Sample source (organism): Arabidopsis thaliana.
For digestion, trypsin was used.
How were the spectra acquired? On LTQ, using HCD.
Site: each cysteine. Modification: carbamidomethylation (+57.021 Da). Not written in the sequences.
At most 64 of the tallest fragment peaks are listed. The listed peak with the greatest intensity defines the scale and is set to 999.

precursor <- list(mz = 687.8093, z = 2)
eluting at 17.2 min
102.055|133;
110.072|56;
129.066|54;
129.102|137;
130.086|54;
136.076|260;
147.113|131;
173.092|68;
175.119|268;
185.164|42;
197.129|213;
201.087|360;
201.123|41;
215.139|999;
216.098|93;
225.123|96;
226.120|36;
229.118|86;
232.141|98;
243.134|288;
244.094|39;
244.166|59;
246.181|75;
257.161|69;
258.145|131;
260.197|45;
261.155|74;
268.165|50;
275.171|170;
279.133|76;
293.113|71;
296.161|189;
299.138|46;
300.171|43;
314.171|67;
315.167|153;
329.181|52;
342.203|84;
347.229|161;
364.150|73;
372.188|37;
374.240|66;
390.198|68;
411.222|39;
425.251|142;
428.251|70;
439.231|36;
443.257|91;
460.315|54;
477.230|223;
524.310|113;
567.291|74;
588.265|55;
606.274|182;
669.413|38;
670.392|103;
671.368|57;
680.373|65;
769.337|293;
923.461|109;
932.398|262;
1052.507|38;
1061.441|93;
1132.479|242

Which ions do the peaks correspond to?
- a1, 102.055
- y1-H2O, 129.102
- y1-NH3, 130.086
- Y immonium, 136.076
- y1, 147.113
- internal-AE-CO, 173.092
- internal-AE, 201.087
- a2, 215.139
- internal-DQ-CO, 216.098
- b2-H2O, 225.123
- b2, 243.134
- internal-DQ, 244.094
- y2-H2O, 257.161
- y2-NH3, 258.145
- y2, 275.171
- internal-EY, 293.113
- b3-H2O, 296.161
- b3, 314.171
- internal-AEY, 364.150
- y3-H2O, 372.188
- y3, 390.198
- y4, 477.230
- b5-H2O, 588.265
- b5, 606.274
- b6, 769.337
- y7, 932.398
- y8, 1061.441
- y9, 1132.479

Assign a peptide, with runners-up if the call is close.
EIAEYYESDQK (0.99)

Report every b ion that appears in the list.
b2, b3, b5 and b6.